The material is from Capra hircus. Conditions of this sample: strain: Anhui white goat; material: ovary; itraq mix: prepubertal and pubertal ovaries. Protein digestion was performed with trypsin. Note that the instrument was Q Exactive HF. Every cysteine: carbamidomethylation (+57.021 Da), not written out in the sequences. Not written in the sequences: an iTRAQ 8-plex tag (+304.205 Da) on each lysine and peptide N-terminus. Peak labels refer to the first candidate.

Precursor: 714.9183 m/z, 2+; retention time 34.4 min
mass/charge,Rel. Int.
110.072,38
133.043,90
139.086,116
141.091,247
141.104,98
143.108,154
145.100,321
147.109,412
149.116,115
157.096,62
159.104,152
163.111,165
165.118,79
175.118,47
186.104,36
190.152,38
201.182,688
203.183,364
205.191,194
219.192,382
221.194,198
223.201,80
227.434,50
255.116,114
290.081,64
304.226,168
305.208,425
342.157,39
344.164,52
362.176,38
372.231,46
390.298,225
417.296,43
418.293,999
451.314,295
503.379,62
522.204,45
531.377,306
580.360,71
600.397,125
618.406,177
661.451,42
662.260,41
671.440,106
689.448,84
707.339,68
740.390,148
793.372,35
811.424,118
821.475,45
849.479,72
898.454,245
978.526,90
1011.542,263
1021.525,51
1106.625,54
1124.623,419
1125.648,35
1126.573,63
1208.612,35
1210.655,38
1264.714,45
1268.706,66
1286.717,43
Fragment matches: 418.293: b1; 531.377: b2; 451.314: y1; 1011.542: y6; 898.454: y5; 390.298: a1; 618.406: b3; 740.390: y3; 600.397: b3-H2O; 811.424: y4; 671.440: b4-H2O; 978.526: b6; 133.043: imm(C(cam)); 689.448: b4; 849.479: b5; 580.360: y2; 503.379: a2; 661.451: a4
Proposed peptide: ILSACEK (99%)
Molecular formula: C48[13C]14H109N15[15N]2O18S
Monoisotopic mass: 1427.8268 Da
Explained intensity: 37%
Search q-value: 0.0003
Observed mass: 1427.822 Da